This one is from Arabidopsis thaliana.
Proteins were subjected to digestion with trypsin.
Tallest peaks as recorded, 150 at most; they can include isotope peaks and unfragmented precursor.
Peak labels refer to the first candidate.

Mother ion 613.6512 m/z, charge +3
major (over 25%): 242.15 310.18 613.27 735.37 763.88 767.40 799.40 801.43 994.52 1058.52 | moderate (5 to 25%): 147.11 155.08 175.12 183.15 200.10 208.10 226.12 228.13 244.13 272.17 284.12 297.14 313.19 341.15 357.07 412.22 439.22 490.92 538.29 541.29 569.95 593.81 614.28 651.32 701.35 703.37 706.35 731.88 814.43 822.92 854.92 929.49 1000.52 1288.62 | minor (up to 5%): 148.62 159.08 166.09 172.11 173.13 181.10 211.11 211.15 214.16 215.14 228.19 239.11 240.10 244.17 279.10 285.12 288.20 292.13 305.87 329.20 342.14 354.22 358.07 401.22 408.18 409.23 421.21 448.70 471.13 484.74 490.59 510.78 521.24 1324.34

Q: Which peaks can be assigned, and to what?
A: 147.11 [y1] | 310.18 [y2] | 439.22 [y3] | 701.35 [y5] | 814.43 [y6] | 1058.52 [y8] | 593.81 [y9^2] | 735.37 [y12^2] | 763.88 [y13^2] | 799.40 [y14^2] | 242.15 [b2] | 313.19 [b3] | 538.29 [b6] | 651.32 [b12^2] | 421.21 [y3-18] | 211.11 [y3-18^2] | 994.52 [y8-64] | 703.37 [y12-64^2] | 731.88 [y13-64^2] | 767.40 [y14-64^2] | 854.92 [y15-17^2] | 214.16 [a2] | 155.08 [int. GP] | 172.11 [int. QA-28] | 200.10 [int. QA] | 226.12 [int. AGP] | 244.13 [int. DK] | 284.12 [int. PAD] | 341.15 [int. GPAD] | 521.24 [int. PM(ox)IY]

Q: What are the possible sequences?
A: IQAGPADKPM(ox)IYVEYK
Assignment confidence: secure

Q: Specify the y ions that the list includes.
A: y1, y2, y3, y5, y6, y8, y9, y12, y13 and y14.

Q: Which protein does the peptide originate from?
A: Heat shock 70 kDa protein 1 (HSP70-1, P22953), residues 97 to 112 (not unique: other genes encoding it, 1).

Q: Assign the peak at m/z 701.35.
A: The ion at m/z 701.35 is y5, corresponding to the last 5 residues (YVEYK), charge 1+.

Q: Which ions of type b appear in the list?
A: b2, b3, b6 and b12.